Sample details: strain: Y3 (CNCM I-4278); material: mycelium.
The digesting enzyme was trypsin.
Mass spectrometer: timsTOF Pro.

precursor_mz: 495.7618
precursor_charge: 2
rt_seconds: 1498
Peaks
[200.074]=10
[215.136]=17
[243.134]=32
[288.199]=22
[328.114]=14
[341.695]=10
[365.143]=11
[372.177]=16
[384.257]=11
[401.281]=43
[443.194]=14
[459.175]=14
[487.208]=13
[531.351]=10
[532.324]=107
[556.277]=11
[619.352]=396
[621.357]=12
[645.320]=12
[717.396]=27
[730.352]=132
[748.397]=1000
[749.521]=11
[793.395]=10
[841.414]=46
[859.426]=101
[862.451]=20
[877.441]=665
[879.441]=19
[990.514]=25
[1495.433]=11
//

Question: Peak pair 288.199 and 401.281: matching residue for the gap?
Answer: A difference of 113.082 is observed; it matches leucine or isoleucine (L/I), residue mass 113.084.

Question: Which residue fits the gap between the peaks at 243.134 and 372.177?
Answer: The spacing comes out at 129.043. That corresponds to glutamate (E), residue mass 129.043.

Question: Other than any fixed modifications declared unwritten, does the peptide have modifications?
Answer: No, there is none to report.

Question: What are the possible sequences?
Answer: LEESMLLR
Est. probability: 99%

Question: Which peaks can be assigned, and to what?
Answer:
| m/z | ion |
|---|---|
| 215.14 | a2 |
| 243.13 | b2 |
| 288.20 | y2 |
| 372.18 | b3 |
| 384.26 | y3-NH3 |
| 401.28 | y3 |
| 532.32 | y4 |
| 619.35 | y5 |
| 748.40 | y6 |
| 859.43 | y7-H2O |
| 877.44 | y7 |

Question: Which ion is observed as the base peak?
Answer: The signal at m/z 748.397 corresponds to y6, namely the last 6 residues (ESMLLR), charge 1+.

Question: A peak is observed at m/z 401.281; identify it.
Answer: The peak at m/z 401.281 is y3: the last 3 residues (LLR), charge 1+.

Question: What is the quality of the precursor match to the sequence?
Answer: The theoretical m/z is 495.7681, which gives an error of -12.6 ppm.

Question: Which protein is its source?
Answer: NAD(P)-binding protein (PDIGIT_LOCUS2719, A0A9W4XR56), residues 280 to 287.